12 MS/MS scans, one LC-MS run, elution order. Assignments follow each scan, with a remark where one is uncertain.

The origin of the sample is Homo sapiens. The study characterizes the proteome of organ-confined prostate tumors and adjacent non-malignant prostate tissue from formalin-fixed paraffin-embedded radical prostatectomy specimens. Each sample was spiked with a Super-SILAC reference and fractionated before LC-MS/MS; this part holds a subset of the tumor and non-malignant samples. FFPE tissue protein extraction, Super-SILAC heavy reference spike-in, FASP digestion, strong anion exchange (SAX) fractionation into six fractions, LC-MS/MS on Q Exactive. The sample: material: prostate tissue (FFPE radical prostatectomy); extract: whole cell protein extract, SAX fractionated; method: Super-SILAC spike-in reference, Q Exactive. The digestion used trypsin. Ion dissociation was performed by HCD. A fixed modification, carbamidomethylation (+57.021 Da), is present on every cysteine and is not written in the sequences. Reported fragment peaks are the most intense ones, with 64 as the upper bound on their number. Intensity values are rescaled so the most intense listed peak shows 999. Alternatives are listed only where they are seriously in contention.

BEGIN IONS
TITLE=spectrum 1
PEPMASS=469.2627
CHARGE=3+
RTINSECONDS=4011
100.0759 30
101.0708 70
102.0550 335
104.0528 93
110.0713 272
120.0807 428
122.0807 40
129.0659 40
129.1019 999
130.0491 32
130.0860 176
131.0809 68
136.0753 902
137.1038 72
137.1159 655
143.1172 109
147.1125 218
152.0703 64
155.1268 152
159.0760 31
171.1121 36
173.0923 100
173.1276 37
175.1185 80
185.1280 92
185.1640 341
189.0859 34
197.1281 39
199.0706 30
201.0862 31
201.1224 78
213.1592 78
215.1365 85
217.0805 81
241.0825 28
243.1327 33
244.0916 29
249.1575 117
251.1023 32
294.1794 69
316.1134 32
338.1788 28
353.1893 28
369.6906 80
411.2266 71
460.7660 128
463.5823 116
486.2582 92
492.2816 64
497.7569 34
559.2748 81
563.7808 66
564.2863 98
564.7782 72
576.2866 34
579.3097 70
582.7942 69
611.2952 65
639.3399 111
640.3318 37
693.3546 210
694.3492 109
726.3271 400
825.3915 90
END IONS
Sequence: KLEDVKNSPTFK
Confidence in the match: fairly high, 90%
Other candidates: KNPKLVDAEYTK, very low, 5%
More than one sequence is compatible with the scan.
Share of listed intensity explained: 38%
Neutral mass: 1404.766 Da
Residues the ladder does not order: E3-D4, P9-T10
Interpreted peaks (best match): y1-H2O (129.1019); immonium F (120.0807); immonium E (102.0550); y1 (147.1125); y6 (693.3546); y1-NH3 (130.0860); y8²⁺ (460.7660); precursor-NH3³⁺ (463.5823); y11²⁺ (639.3399); b4 (486.2582); y7²⁺ (411.2266); y5 (579.3097); y2 (294.1794); y10²⁺ (582.7942); y4 (492.2816); b9-NH3²⁺ (497.7569); y6-H2O²⁺ (338.1788)

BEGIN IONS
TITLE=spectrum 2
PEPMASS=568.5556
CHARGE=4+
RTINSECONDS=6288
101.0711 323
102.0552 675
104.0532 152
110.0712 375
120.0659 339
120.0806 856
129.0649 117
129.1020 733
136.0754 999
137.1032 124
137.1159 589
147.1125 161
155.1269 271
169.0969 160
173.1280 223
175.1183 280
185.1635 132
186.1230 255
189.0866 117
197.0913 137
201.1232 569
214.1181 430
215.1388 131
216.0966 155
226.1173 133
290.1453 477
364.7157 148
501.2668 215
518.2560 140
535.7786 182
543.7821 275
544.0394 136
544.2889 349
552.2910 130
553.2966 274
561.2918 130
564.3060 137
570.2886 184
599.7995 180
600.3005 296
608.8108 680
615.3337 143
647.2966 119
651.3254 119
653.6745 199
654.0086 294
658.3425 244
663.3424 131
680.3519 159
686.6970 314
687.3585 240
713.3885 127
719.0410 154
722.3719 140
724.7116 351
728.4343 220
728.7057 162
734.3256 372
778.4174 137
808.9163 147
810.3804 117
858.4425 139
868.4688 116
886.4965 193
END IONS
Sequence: VNVDKVLERDQKLSELDDR
Confidence in the match: high, 99%
Other candidates: -
Share of listed intensity explained: 32%
Neutral mass: 2270.193 Da
Residues the ladder does not order: L7-D10, Q11-L13, L16-D17
Interpreted peaks: immonium E (102.0552); y2 (290.1453); b2 (214.1181); y6 (734.3256); y18³⁺ (724.7116); immonium Q (101.0711); y17³⁺ (686.6970); y16³⁺ isotope (654.0086); y1 (175.1183); y18⁴⁺ (543.7821); a2 (186.1230); y16³⁺ (653.6745); y13²⁺ (808.9163); y15³⁺ (615.3337); y4 (518.2560); y14²⁺ (858.4425); b2-NH3 (197.0913); y9²⁺ (552.2910); y5 (647.2966); b15-H2O²⁺ (868.4688)

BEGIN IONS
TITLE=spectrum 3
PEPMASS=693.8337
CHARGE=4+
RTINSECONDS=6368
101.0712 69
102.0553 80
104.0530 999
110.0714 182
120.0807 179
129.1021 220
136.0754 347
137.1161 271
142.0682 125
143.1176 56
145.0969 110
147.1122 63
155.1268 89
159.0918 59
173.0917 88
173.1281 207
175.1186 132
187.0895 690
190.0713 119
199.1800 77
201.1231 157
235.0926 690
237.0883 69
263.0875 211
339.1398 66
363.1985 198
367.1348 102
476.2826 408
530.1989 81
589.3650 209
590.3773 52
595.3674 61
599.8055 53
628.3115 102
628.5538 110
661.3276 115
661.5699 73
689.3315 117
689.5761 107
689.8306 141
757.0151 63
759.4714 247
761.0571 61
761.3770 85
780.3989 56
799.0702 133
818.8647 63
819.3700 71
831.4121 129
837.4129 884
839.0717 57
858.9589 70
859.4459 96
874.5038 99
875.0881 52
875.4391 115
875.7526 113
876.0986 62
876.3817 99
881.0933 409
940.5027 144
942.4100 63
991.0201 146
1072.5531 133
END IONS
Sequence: MMN[+0.9840]GGHYTYSENRVEKDGLILTSR
Confidence in the match: high, 98%
Other candidates: -
Share of listed intensity explained: 59%
From protein: Parkinson disease protein 7 (PARK7, Q99497)
Species: Homo sapiens
Neutral mass: 2771.306 Da
Residues the ladder does not order: S10-K16, G18-L19, T22-S23
Interpreted peaks: immonium M (104.0530); y22³⁺ (837.4129); a2 (235.0926); y23³⁺ (881.0933); y4 (476.2826); immonium Y (136.0754); y7 (759.4714); b2 (263.0875); y5 (589.3650); y3 (363.1985); immonium H (110.0714); y17²⁺ (991.0201); y16²⁺ (940.5027); precursor-NH3⁴⁺ isotope (689.8306); y18²⁺ (1072.5531); y21³⁺ (799.0702); y1 (175.1186); precursor-H2O⁴⁺ (689.3315); precursor-NH3⁴⁺ (689.5761); y22⁴⁺ (628.3115); N[+0.9840]GGH internal (367.1348); y8 (874.5038); immonium E (102.0553); y15²⁺ (858.9589); y19³⁺ (761.0571)

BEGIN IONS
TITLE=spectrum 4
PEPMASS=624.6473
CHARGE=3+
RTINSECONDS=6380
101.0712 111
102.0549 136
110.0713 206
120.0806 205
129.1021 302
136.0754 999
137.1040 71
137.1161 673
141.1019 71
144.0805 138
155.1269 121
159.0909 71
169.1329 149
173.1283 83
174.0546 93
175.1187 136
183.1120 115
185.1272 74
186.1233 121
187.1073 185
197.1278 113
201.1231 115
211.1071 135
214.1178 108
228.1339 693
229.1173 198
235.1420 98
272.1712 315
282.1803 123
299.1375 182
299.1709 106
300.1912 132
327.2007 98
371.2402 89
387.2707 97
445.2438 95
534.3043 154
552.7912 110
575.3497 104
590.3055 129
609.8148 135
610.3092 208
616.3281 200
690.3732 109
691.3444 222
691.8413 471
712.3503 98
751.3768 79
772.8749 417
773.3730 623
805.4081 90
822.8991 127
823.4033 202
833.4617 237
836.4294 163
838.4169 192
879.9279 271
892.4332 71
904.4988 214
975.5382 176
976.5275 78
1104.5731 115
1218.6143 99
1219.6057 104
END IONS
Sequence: INVYYN[+0.9840]EAAGNKYVPR
Confidence in the match: high, 99%
Other candidates: -
Share of listed intensity explained: 51%
From protein: Tubulin beta-2A chain (TUBB2A, Q13885)
Species: Homo sapiens
Neutral mass: 1870.920 Da
Residues the ladder does not order: G10-K12
Interpreted peaks: immonium Y (136.0754); b2 (228.1339); y13²⁺ (773.3730); y12²⁺ (691.8413); y2 (272.1712); y15²⁺ (879.9279); y7 (833.4617); y8 (904.4988); y11²⁺ (610.3092); y14²⁺ isotope (823.4033); y9 (975.5382); y4 (534.3043); VP-CO internal (169.1329); y1 (175.1187); immonium E (102.0549); b2-NH3 (211.1071); y14²⁺ (822.8991); y3²⁺ (186.1233); y10 (1104.5731); VP internal (197.1278); y10²⁺ (552.7912); NV internal (214.1178); y11 (1219.6057); b3 (327.2007); y3 (371.2402)

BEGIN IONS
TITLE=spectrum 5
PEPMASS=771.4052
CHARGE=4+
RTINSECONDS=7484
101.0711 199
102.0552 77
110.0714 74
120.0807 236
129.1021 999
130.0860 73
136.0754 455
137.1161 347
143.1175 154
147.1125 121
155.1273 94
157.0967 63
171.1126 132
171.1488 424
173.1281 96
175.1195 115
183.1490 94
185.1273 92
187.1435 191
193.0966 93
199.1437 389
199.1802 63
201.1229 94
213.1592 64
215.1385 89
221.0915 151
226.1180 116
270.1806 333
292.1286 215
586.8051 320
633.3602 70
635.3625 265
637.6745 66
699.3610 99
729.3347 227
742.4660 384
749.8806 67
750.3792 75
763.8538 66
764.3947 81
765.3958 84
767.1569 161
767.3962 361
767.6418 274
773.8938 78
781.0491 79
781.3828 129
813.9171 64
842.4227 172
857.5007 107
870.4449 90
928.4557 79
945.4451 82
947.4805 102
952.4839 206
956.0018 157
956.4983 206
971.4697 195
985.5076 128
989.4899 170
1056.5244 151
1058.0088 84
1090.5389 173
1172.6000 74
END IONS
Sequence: KVQYRPVEGDPQTQLQDDKDPMLILR
Confidence in the match: fairly high, 90%
Other candidates: -
Share of listed intensity explained: 31%
From protein: Single Ig IL-1-related receptor (SIGIRR, Q6IA17)
Species: Homo sapiens
Neutral mass: 3081.592 Da
Residues the ladder does not order: Q3-D10, P11-Q12, Q16-K19, P21-L25
Interpreted peaks: immonium Y (136.0754); y6 (742.4660); b10²⁺ (586.8051); y16²⁺ isotope (956.4983); y24³⁺ (952.4839); immonium Q (101.0711); precursor-NH3⁴⁺ (767.1569); y16²⁺ (956.0018); b20³⁺ isotope (781.3828); y25³⁺ (985.5076); y1 (175.1195); y7 (857.5007); y16-NH3²⁺ (947.4805); b12²⁺ (699.3610); b15²⁺ (870.4449); b20³⁺ (781.0491); immonium E (102.0552); b13²⁺ isotope (750.3792); b10 (1172.6000); b13²⁺ (749.8806); y16³⁺ (637.6745); b14²⁺ (813.9171)

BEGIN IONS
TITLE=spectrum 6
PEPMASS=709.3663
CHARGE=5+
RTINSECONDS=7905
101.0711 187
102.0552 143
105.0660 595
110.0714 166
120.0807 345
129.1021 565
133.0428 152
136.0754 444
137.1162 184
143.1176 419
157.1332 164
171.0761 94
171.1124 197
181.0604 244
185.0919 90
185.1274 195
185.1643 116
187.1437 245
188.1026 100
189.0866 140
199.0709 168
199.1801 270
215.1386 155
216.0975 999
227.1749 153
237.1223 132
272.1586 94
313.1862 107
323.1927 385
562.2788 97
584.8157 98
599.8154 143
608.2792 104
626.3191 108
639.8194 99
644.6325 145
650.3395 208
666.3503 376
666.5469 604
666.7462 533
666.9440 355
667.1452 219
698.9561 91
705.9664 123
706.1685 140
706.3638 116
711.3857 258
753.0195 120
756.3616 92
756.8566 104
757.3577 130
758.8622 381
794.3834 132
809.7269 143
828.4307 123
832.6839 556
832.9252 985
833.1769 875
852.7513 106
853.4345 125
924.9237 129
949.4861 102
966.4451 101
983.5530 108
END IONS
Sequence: SQPSKTLFVKGLSEDTTEETLKESFDGSVRAR
Confidence in the match: low, 60%
Other candidates: -
Neutral mass: 3541.795 Da
Interpreted peaks: b2 (216.0975); y30⁵⁺ isotope (666.5469); y30⁵⁺ 2nd isotope (666.7462); y6²⁺ (323.1927); y30⁵⁺ (666.3503); y30⁵⁺ 3rd isotope (666.9440); immonium F (120.0807); b18³⁺ (650.3395); immonium Q (101.0711); b2-NH3 (199.0709); y22³⁺ (809.7269); immonium E (102.0552); precursor-NH3⁵⁺ isotope (706.1685); y15-H2O²⁺ (853.4345); precursor-NH3⁵⁺ (705.9664); y20³⁺ (753.0195); precursor-NH3⁵⁺ 2nd isotope (706.3638); y11²⁺ (626.3191); a2 (188.1026); y10²⁺ (562.2788)

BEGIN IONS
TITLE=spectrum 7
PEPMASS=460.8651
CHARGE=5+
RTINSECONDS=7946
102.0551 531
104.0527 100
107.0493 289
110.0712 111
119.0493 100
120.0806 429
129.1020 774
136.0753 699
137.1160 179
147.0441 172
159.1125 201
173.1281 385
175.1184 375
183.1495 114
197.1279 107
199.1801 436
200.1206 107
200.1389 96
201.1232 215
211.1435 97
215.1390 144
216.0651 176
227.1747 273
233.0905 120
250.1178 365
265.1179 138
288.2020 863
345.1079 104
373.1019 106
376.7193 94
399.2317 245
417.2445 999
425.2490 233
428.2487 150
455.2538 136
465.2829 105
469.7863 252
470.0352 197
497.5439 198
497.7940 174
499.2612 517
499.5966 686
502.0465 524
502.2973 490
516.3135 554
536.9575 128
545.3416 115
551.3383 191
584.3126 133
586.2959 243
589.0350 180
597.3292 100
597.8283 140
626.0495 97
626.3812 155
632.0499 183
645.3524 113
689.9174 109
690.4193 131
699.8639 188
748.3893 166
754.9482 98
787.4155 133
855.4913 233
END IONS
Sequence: NYEEIAKVEKLKPLEVELR
Confidence in the match: high, 99%
Other candidates: -
Share of listed intensity explained: 36%
From protein: Transmembrane emp24 domain-containing protein 10 (TMED10, P49755)
Species: Homo sapiens
Neutral mass: 2299.289 Da
Residues the ladder does not order: N1-E3, A6-K12, P13-L14
Interpreted peaks: y3 (417.2445); y2 (288.2020); immonium Y (136.0753); y4 (516.3135); immonium E (102.0551); y1 (175.1184); a2 (250.1178); y3-H2O (399.2317); y7 (855.4913); y14³⁺ (551.3383); y16³⁺ (632.0499); y15³⁺ (589.0350); y7²⁺ (428.2487); y5 (645.3524); y3-H2O²⁺ (200.1206)

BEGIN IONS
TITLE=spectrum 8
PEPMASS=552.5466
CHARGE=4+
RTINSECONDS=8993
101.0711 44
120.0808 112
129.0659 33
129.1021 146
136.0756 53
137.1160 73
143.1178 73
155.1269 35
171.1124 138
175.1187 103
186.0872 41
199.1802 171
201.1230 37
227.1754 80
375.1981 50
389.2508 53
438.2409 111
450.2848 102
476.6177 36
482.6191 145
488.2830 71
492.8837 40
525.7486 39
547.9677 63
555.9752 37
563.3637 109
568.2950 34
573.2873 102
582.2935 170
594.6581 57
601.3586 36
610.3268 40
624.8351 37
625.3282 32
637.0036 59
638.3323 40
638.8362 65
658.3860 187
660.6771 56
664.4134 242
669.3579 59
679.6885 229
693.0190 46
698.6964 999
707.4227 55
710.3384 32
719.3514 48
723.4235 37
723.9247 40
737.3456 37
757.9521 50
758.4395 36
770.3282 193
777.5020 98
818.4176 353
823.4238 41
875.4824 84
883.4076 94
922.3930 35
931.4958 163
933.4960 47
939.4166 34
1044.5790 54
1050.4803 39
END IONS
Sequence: IGGAQN[+0.9840]RSYSKLLCGLLAER
Confidence in the match: low, 60%
Other candidates: IGGAQ[+0.9840]NRSYSKLLCGLLAER, low, 40%
Localization is not certain.
From protein: Macrophage migration inhibitory factor (MIF, P14174)
Species: Homo sapiens
Neutral mass: 2206.157 Da
Interpreted peaks (best match): y19³⁺ (698.6964); y7 (818.4176); y18³⁺ (679.6885); y6 (658.3860); LL-CO internal (199.1802); b11²⁺ (582.2935); y8 (931.4958); b2 (171.1124); y1 (175.1187); b11-H2O²⁺ (573.2873); LL internal (227.1754); a2 (143.1178); y4 (488.2830); b12²⁺ (638.8362); y16³⁺ (637.0036); y17³⁺ (660.6771); y9 (1044.5790); immonium Y (136.0756); y3 (375.1981); immonium Q (101.0711); GGA internal (186.0872); y14³⁺ (555.9752); y5 (601.3586); GA internal (129.0659)

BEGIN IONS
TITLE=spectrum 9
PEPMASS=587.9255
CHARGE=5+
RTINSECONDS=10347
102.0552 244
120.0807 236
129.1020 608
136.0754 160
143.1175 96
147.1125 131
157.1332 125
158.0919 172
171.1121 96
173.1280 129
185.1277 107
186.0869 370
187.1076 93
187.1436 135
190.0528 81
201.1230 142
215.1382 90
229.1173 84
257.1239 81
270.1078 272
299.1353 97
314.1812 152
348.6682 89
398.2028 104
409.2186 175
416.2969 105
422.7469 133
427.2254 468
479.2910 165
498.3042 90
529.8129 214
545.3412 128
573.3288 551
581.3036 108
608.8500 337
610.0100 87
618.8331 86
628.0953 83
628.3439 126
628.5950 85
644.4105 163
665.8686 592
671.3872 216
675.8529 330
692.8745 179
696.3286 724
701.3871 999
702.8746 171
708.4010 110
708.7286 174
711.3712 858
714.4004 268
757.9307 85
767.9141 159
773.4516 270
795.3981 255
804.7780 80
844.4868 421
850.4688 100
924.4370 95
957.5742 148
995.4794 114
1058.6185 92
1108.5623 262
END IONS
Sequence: KGGPSPGDVEAIKNAIANASTLAEVERLK
Confidence in the match: high, 99%
Other candidates: -
Share of listed intensity explained: 88%
From protein: U2 small nuclear ribonucleoprotein A' (SNRPA1, P09661)
Species: Homo sapiens
Neutral mass: 2934.591 Da
Residues the ladder does not order: K1-S5, R27-L28
Interpreted peaks: y13²⁺ (701.3871); b15²⁺ (711.3712); b8 (696.3286); y1-H2O (129.1020); y12²⁺ (665.8686); y10²⁺ (573.3288); b5 (427.2254); y7 (844.4868); NA internal (186.0869); y11²⁺ (608.8500); b14²⁺ (675.8529); PGD internal (270.1078); y6 (773.4516); y20³⁺ (714.4004); b12 (1108.5623); b9 (795.3981); immonium E (102.0552); y19³⁺ (671.3872); y9²⁺ (529.8129); y13-NH3²⁺ (692.8745); b5-H2O (409.2186); NA-CO internal (158.0919); y8²⁺ (479.2910); y5 (644.4105); b16²⁺ (767.9141); KNA internal (314.1812); y8 (957.5742); VE-CO internal (201.1230); TL-CO internal (187.1436); y7²⁺ (422.7469); y1 (147.1125); y4 (545.3412); AI-CO internal (157.1332); b11 (995.4794); b7 (581.3036); AI internal (185.1277); y3 (416.2969); b9²⁺ (398.2028); y16²⁺ (850.4688); GGPS internal (299.1353); b10 (924.4370); y9 (1058.6185); TL internal (215.1382); VERL internal (498.3042); b8²⁺ (348.6682); y17³⁺ (610.0100); b13²⁺ (618.8331); y14²⁺ (757.9307); VE internal (229.1173); ANA internal (257.1239); y23³⁺ (804.7780)

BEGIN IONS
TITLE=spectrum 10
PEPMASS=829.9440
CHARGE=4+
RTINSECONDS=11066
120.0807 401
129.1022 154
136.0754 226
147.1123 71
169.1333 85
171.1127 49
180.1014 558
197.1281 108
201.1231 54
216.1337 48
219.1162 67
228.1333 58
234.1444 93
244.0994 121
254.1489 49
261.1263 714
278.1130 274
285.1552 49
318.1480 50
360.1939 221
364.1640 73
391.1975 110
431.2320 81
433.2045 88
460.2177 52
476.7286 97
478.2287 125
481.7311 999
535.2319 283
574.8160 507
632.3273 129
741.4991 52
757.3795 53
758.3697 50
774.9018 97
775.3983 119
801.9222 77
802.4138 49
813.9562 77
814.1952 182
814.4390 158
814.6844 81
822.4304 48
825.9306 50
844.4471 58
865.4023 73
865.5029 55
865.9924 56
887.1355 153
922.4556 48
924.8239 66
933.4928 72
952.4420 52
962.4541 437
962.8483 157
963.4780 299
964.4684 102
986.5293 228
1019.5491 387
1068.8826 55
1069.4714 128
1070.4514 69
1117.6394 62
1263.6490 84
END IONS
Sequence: IM[+15.9949]VANIEEVLQRGEALSALDSKANNLSSLSK
Confidence in the match: fairly high, 90%
Other candidates: -
Share of listed intensity explained: 35%
From protein: Vesicle-trafficking protein SEC22b (SEC22B, O75396)
Species: Homo sapiens
Neutral mass: 3315.747 Da
Residues the ladder does not order: I1-M2, E7-L19, S21-K22, A23-L29
Interpreted peaks: b2 (261.1263); y11²⁺ (574.8160); y29³⁺ (1019.5491); y28³⁺ (986.5293); b3 (360.1939); y27³⁺ (962.8483); y1-H2O (129.1022); y25³⁺ (887.1355); y12²⁺ (632.3273); b2-CH4SO (197.1281); y2 (234.1444); y12 (1263.6490); b4 (431.2320); y9 (933.4928); y1 (147.1123); y26³⁺ (924.8239); y8-H2O (844.4471); M[+15.9949]VA internal (318.1480); VAN internal (285.1552); y2-H2O (216.1337)

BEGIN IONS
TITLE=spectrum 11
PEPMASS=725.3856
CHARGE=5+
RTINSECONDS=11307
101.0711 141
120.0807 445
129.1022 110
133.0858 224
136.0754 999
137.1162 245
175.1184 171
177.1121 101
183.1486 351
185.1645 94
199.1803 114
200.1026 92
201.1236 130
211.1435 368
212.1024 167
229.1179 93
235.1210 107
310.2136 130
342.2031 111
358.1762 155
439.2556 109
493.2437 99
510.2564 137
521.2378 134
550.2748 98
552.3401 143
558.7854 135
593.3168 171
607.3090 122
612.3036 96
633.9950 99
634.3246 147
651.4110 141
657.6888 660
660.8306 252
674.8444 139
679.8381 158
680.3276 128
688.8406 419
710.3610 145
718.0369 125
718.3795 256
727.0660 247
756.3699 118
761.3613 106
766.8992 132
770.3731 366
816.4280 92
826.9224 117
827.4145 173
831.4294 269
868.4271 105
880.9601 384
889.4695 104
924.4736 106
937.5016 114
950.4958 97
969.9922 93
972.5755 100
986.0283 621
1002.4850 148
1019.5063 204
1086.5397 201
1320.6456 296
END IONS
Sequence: QCIVAHPVNPPYYIPLVELVPHPETAPTTVDR
Confidence in the match: fairly high, 90%
Other candidates: -
Share of listed intensity explained: 69%
From protein: Lambda-crystallin homolog (CRYL1, Q9Y2S2)
Species: Homo sapiens
Neutral mass: 3621.892 Da
Residues the ladder does not order: Q1-N9, P23-D31
Interpreted peaks: immonium Y (136.0754); y18³⁺ (657.6888); y18²⁺ (986.0283); b12²⁺ (688.8406); y16²⁺ (880.9601); IP internal (211.1435); b13²⁺ (770.3731); IP-CO internal (183.1486); y12 (1320.6456); y15²⁺ (831.4294); y12²⁺ (660.8306); b9 (1019.5063); y10 (1086.5397); y1 (175.1184); NP internal (212.1024); b12-H2O²⁺ (679.8381); PPY internal (358.1762); b9-NH3 (1002.4850); PPYYI internal (634.3246); y13²⁺ (710.3610); PLVEL internal (552.3401); a1 (101.0711); b9²⁺ (510.2564); b10²⁺ (558.7854); PPYY internal (521.2378); y14²⁺ (766.8992); PLV internal (310.2136); TV internal (201.1236); b12-NH3²⁺ (680.3276); b11²⁺ (607.3090); y17²⁺ (937.5016); LVE internal (342.2031); PLVE internal (439.2556); b13-H2O²⁺ (761.3613); b10-NH3²⁺ (550.2748); y11²⁺ (612.3036); VE internal (229.1179)

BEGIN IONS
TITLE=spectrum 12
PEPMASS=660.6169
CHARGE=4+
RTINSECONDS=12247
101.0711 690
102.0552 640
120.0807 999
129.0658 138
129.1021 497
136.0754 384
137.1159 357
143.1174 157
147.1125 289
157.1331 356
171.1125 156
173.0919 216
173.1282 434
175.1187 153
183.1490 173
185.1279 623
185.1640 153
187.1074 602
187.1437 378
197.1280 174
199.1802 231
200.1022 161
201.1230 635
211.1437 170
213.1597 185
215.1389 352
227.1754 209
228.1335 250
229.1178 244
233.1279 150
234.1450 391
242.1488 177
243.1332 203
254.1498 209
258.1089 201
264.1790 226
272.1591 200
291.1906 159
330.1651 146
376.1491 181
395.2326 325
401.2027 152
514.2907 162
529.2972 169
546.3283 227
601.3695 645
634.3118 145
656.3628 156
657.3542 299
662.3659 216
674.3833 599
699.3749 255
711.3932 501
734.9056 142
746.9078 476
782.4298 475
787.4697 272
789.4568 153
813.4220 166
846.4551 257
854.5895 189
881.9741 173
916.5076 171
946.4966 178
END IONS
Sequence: IASLEVENQSLRGVVQELQQAISK
Confidence in the match: fairly high, 90%
Other candidates: -
Share of listed intensity explained: 38%
From protein: Elongation factor 1-delta (EEF1D, P29692)
Species: Homo sapiens
Neutral mass: 2638.438 Da
Residues the ladder does not order: I1-A2, L4-E5, V6-G13, V14-Q16, Q20-I22
Interpreted peaks: immonium Q (101.0711); immonium E (102.0552); y4-NH3²⁺ (201.1230); b2 (185.1279); y6 (674.3833); y1-H2O (129.1021); y2 (234.1450); a2 (157.1331); y6-NH3 (657.3542); y1 (147.1125); y7 (787.4697); b13²⁺ (699.3749); y5 (546.3283); b3-H2O (254.1498); b3 (272.1591); y8 (916.5076); y5-NH3 (529.2972); b5 (514.2907); precursor-NH3⁴⁺ (656.3628); ASLE internal (401.2027); SLE internal (330.1651)